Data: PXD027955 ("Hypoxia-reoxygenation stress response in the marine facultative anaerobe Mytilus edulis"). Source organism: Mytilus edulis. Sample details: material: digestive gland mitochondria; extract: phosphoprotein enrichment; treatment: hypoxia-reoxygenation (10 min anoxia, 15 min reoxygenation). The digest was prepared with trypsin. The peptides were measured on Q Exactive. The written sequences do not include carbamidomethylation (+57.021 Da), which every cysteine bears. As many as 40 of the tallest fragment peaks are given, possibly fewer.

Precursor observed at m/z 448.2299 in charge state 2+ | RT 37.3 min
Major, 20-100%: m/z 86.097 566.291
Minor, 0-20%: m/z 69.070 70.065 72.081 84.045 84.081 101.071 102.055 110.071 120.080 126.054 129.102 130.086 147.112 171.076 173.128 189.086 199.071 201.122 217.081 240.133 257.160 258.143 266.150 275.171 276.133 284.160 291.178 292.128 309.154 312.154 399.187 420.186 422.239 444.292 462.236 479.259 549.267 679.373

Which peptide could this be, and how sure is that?
ESISGFQK
Posterior probability: 99%

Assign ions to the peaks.
immonium E-H2O 84.045
immonium K-NH3 84.081
immonium L/I 86.097
immonium Q 101.071
a1+ 102.055
immonium F 120.080
y1-H2O+ 129.102
y1-NH3+ 130.086
y1+ 147.112
int. SI-CO 173.128
a2+ 189.086
b2-H2O+ 199.071
int. SI 201.122
b2+ 217.081
y4++ 240.133
y2-H2O+ 257.160
y2-NH3+ 258.143
y2+ 275.171
int. FQ 276.133
int. SGF 292.128
b3-H2O+ 312.154
b4-H2O+ 399.187
int. SGFQ 420.186
y3+ 422.239
y4-NH3+ 462.236
y4+ 479.259
y5-NH3+ 549.267
y5+ 566.291
y6+ 679.373